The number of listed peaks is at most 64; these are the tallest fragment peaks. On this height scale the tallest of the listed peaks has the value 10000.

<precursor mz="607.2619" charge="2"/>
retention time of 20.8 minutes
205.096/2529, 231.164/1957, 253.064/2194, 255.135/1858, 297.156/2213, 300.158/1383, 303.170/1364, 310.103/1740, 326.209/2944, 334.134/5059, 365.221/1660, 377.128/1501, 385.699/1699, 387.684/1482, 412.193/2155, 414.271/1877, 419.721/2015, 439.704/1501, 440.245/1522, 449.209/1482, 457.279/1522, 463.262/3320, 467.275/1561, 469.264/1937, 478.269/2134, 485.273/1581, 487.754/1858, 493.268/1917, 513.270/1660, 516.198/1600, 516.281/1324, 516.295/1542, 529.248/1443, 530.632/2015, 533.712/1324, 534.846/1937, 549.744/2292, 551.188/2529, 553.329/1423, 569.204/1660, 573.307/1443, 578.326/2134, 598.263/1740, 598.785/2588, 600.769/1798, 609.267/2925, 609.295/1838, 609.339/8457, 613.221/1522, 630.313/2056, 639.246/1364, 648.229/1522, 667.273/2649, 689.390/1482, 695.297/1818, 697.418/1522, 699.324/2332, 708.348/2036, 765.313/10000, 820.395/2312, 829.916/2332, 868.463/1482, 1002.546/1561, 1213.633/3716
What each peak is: 449.209 is y4, 569.204 is b5, 765.313 is b7, 377.128 is b3-H2O, 551.188 is b5-H2O, 598.263 is parent-H2O++
Top hit: C(cam)SFSSPVIDAM
Confidence in the match: tentative
Observed mass: 1212.509 Da

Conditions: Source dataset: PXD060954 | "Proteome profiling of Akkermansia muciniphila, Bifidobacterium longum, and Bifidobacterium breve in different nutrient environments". The sample comes from Akkermansia muciniphila ATCC BAA-835. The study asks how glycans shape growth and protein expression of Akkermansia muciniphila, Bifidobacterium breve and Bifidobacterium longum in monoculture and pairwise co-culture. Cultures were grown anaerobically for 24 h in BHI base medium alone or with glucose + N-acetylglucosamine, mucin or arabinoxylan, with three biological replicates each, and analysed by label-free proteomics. Recorded for this sample: strain: ATCC BAA-835; treatment: monoculture; medium: BHI base medium; material: cell pellet; time: 24 h. Protein cleavage by trypsin. What were the spectra measured on? timsTOF Pro.